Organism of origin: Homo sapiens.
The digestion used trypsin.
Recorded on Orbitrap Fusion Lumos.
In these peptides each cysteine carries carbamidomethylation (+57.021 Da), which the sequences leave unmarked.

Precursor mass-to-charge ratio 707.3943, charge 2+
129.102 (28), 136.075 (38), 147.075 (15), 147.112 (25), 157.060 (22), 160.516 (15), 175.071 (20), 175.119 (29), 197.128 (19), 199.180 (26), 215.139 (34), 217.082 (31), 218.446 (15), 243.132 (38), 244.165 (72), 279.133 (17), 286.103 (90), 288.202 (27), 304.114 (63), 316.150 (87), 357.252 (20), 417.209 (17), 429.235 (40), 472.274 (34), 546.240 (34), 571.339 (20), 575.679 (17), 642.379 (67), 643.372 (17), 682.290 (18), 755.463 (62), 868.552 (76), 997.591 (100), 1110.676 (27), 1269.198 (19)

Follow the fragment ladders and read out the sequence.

The precursor is at m/z 707.3943, its charge is 2+, and its neutral mass is 1412.774 Da.

y series, C-terminal end first, starting from the mass of water plus a proton (19.018):
y1 147.112: +128.094 = K
y2 244.165: +97.053 = P
y3 357.252: +113.087 = L/I
y4 472.274: +115.022 = D
y5 571.339: +99.065 = V
y6 642.379: +71.040 = A
y7 755.463: +113.084 = L/I
y8 868.552: +113.089 = L/I
y9 997.591: +129.039 = E
y10 1110.676: +113.085 = L/I
From the last y ion to the intact peptide (MH+): 303.11 = an unresolved gap

b ions: N-terminus first, starting mass one proton (1.007):
b2 175.071: +174.064 = tentatively S + S
b3 304.114: +129.043 = E
b5 546.240: +242.126 = tentatively E + L/I, or K + N, order unknown

Putting the steps together: [174.064]ELELLAVDLPK. This is not a full sequence. L stands for leucine or isoleucine, which have the same mass.

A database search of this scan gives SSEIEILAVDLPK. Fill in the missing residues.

SS weighs 174.064, for the gap of 174.064.
Total: 1412.776 Da calculated, 1412.774 Da from the precursor.

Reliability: 99%
Peak assignments:
- 147.112: y(1)
- 244.165: y(2)
- 357.252: y(3)
- 472.274: y(4)
- 571.339: y(5)
- 642.379: y(6)
- 755.463: y(7)
- 868.552: y(8)
- 997.591: y(9)
- 1110.676: y(10)
- 175.071: b(2)
- 304.114: b(3)
- 546.240: b(5)
- 129.102: y(1)-H2O
- 157.060: b(2)-H2O
- 286.103: b(3)-H2O
- 147.075: a(2)
- 215.139: internal-EI-CO
- 217.082: internal-SE
- 243.132: internal-EI